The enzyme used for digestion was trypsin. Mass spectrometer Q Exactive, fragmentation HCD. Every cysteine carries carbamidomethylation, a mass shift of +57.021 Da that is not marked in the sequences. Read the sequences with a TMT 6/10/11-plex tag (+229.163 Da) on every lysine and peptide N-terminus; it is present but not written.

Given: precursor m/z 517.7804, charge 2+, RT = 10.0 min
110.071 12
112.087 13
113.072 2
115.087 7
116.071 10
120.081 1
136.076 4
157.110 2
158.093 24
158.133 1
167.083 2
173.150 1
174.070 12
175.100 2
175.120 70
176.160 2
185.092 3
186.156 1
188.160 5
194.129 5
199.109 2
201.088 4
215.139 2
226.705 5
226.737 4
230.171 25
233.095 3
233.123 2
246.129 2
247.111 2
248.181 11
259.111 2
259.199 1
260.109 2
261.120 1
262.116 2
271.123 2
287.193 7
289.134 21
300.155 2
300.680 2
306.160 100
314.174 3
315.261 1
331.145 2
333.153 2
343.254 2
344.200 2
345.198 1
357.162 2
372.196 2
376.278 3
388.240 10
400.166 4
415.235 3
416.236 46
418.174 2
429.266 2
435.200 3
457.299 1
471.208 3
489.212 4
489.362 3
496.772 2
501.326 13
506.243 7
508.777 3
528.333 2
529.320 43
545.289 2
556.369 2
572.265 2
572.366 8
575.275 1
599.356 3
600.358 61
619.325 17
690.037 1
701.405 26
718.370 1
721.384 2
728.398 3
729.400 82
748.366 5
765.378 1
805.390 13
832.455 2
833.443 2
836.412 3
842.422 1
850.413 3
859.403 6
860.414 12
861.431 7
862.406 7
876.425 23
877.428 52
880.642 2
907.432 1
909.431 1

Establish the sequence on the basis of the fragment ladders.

The precursor has m/z 517.7804 and charge 2+, which gives a neutral mass of 1033.546 Da.

Reading the y ions from the C-terminus, with water plus a proton (19.018) as the start:
y1 175.120: +156.102 = R
y2 306.160: +131.040 = M
y3 435.200: +129.040 = E
y4 506.243: +71.043 = A
y5 619.325: +113.082 = L/I
y6 748.366: +129.041 = E
Remainder from the last y ion to MH+: 286.19 = G with the terminal +229.16

Beginning at a proton (1.007), read the b ions from the N-terminus:
b1 287.193: +286.186 = G with the terminal +229.16
b2 416.236: +129.043 = E
b3 529.320: +113.084 = L/I
b4 600.358: +71.038 = A
b5 729.400: +129.042 = E
From the final b ion to the whole peptide (MH+ minus water): 287.14 = a gap that fits M + R, or T + W (order open)

The sequence assigned to this spectrum is GEIAEMR, and its computed mass is 1033.543 Da. Caveat: nothing in these steps tells L from I.

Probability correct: 90%
Interpreted peaks: {"y(1)": 175.120, "y(2)": 306.160, "y(3)": 435.200, "y(4)": 506.243, "y(5)": 619.325, "y(6)": 748.366, "b(1)": 287.193, "b(2)": 416.236, "b(3)": 529.320, "b(4)": 600.358, "b(5)": 729.400, "y(1)-H2O": 157.110, "y(1)-NH3": 158.093, "y(2)-NH3": 289.134, "y(3)-NH3": 418.174, "y(4)-NH3": 489.212, "a(1)": 259.199, "a(2)": 388.240, "a(3)": 501.326, "a(4)": 572.366, "a(5)": 701.405, "parent-H2O 2+": 508.777, "AE internal": 201.088, "EIA internal": 314.174, "immonium R-NH3": 112.087, "intact tag": 230.171}